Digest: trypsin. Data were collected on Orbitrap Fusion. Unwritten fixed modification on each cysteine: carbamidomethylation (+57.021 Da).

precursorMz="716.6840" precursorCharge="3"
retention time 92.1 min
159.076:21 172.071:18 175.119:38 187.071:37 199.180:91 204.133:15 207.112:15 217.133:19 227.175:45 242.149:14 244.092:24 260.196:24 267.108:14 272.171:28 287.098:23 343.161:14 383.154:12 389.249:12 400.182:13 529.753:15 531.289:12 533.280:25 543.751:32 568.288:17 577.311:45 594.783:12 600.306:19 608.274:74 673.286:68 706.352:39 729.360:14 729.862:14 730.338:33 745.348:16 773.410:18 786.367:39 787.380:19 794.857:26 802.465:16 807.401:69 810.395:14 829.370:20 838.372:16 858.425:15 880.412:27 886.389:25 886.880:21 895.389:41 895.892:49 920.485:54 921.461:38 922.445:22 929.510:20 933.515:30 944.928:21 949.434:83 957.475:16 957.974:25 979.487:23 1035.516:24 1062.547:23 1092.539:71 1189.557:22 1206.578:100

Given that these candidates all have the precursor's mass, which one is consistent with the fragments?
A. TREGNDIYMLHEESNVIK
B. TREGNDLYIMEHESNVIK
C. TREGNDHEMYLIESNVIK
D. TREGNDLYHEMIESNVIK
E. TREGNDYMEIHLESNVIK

D - TREGNDLYHEMIESNVIK.

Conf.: near certain, 99%
Fragment matches:
  260.196 y2
  802.465 y7
  933.515 y8
  1062.547 y9
  600.306 y10²⁺
  673.286 b6
  786.367 b7
  949.434 b8
  543.751 b9²⁺
  608.274 b10²⁺
  730.338 b12²⁺
  794.857 b13²⁺
  838.372 b14²⁺
  895.389 b15²⁺
  944.928 b16²⁺
  729.862 y12-NH3²⁺
  787.380 y13-NH3²⁺
  829.370 b14-H2O²⁺
  886.389 b15-H2O²⁺
  886.880 b15-NH3²⁺
  287.098 internal GND
  343.161 internal NDL
  400.182 internal GNDL
  895.892 b15²⁺ M+1